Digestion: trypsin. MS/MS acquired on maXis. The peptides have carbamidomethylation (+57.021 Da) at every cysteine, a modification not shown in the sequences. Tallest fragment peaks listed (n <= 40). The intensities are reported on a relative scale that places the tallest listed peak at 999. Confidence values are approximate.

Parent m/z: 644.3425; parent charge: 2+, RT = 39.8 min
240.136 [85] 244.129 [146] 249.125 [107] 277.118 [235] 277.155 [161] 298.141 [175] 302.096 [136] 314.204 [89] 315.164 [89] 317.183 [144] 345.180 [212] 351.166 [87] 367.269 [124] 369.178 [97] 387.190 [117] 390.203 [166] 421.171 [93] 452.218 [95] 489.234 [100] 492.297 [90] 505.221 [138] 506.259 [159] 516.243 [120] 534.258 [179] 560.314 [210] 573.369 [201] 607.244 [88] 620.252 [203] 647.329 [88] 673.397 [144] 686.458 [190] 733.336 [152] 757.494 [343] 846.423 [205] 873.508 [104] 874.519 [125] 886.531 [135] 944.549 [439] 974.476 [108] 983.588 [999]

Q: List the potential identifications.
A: LSLQLIDEDNK
Match probability: 99%

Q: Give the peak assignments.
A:
244.129 y2-NH3
314.204 b3
505.221 y4
620.252 y5
733.336 y6
846.423 y7
974.476 y8

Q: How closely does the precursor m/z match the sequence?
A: Taking 644.3432 as the calculated m/z, the error equals -1.0 ppm.